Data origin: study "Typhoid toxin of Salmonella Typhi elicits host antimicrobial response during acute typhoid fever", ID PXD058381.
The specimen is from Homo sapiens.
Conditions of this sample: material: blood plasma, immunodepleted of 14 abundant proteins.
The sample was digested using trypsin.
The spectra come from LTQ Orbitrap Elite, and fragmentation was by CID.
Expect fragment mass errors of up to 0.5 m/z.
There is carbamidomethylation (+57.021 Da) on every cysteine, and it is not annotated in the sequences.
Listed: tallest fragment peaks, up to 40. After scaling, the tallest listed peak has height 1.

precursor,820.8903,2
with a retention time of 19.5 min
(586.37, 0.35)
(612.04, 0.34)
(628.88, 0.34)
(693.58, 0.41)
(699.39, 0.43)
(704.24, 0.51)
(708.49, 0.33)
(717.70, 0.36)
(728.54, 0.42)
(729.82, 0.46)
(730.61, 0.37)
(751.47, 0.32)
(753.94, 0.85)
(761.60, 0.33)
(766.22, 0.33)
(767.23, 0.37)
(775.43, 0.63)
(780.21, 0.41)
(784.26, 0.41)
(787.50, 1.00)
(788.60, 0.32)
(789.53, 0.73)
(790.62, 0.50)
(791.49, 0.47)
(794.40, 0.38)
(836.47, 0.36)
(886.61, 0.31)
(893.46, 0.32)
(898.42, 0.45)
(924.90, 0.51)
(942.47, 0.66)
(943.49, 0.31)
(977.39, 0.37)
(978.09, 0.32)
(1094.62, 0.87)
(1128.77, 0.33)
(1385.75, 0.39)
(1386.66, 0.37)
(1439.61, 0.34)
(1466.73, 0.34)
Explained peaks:
942.47,y8
1385.75,y11
693.58,y11++
699.39,b5
836.47,b6
1466.73,b12
943.49,y8 M+1
1386.66,y11 M+1
Proposed peptide: [Formyl]-RAPWCHTTNSQVR (confidence 80%)
Neutral mass: 1639.766 Da